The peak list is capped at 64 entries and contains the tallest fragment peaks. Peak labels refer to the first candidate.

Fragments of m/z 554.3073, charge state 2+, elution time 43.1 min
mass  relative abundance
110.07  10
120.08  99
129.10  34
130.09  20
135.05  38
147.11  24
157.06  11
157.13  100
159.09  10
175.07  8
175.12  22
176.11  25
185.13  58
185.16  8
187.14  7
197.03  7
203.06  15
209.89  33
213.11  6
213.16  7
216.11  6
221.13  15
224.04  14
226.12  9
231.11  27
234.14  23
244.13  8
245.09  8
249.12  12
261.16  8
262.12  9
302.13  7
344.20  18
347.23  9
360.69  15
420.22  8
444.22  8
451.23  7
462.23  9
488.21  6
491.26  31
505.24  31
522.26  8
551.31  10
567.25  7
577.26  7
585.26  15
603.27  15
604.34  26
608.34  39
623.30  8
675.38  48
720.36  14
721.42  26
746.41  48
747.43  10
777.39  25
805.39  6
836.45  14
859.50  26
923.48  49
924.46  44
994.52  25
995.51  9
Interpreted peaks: 147.11 (y1), 234.14 (y2), 347.23 (y3), 551.31 (y5), 608.34 (y6), 721.42 (y7), 836.45 (y8), 923.48 (y9), 994.52 (y10), 185.13 (b2), 129.10 (y1-H2O), 130.09 (y1-NH3), 157.13 (a2), 262.12 (int GGF), 120.08 (imm. F)
Candidate: LASDLGGFLSK
Assignment confidence: confident
Other contenders: none found
Modified residues: none
Elemental formula: C50H82N12O16
Error: +2.6 ppm
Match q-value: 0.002
Observed mass: 1106.600 Da
Order not shown by the fragments: G7-F8

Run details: The protein sample was treated with trypsin for digestion. Instrument: Q Exactive HF.